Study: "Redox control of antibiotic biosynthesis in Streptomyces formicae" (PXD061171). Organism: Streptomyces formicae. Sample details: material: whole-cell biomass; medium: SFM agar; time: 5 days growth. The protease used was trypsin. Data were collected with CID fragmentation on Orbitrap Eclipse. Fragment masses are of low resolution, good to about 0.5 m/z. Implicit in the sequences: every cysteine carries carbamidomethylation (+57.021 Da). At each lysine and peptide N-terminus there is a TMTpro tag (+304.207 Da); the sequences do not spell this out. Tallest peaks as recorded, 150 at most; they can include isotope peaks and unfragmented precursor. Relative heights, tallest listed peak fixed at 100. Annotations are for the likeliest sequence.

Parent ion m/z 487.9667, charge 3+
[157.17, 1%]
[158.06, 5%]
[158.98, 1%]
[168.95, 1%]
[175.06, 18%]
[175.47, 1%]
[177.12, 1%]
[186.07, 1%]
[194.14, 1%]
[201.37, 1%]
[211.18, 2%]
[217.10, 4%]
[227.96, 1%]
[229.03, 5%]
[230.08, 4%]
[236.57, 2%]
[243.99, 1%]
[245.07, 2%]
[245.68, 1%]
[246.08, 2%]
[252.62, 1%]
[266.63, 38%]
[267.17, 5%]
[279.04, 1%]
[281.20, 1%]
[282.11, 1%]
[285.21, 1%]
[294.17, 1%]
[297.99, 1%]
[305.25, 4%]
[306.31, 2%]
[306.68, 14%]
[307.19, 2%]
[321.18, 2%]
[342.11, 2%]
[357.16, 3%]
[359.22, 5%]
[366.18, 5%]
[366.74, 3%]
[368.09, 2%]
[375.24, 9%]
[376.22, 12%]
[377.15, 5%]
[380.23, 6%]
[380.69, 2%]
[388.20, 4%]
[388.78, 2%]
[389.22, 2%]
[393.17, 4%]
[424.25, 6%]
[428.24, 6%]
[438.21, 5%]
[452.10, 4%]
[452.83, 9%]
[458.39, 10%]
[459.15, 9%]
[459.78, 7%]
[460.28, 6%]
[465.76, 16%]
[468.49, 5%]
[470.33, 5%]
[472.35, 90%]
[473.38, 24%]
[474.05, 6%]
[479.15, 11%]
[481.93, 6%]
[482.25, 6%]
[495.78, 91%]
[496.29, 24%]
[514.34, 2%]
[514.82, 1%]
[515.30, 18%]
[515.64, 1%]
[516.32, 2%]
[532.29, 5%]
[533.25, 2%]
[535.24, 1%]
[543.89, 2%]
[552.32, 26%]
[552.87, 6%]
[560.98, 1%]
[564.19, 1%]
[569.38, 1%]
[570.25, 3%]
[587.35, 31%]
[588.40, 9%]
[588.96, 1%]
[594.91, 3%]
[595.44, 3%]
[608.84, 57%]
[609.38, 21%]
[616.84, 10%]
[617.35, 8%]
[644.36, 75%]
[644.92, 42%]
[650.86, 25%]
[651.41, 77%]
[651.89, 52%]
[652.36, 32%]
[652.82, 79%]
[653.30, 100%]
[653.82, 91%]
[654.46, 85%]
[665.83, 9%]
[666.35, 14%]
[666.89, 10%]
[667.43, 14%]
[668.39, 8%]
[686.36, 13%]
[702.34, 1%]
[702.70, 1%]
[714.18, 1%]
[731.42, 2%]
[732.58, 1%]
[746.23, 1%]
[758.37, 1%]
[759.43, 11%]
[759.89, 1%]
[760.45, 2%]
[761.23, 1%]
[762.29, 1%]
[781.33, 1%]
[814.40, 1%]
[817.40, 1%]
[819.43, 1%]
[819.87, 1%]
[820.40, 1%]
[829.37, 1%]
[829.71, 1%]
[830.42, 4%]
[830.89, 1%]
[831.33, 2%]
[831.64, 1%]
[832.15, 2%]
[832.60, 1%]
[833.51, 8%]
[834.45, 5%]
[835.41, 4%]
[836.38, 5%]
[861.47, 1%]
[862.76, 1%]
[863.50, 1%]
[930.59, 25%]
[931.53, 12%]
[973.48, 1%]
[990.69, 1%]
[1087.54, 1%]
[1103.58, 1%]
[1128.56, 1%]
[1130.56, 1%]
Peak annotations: 175.06 y1, 359.22 y3, 472.35 y4, 587.35 y5, 686.36 y6, 833.51 y7, 930.59 y8, 465.76 y8^2, 376.22 b1, 532.29 b2, 266.63 b2^2, 388.78 b4^2, 495.78 b6^2, 552.32 b7^2, 608.84 b8^2, 644.36 b9^2, 158.06 y1-NH3, 514.34 b2-H2O, 515.30 b2-NH3, 759.43 b4-NH3, 473.38 y4 iso1, 533.25 b2 iso1, 588.40 y5 iso1, 834.45 y7 iso1, 931.53 y8 iso1
Shortlist:
* ARPFVDLLAR - 99%
Molecular formula: C61[13C]7H113N17[15N]2O16 | Monoisotopic mass: 1460.8788 Da | Precursor mass error: -0.4 ppm | Matched intensity: 38% | Bond coverage: 9 of 9 | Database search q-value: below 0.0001 | From protein: Trans-aconitate 2-methyltransferase (tam, A0A291QA42) | Taxon: Streptomyces formicae | Measured neutral mass: 1460.878 Da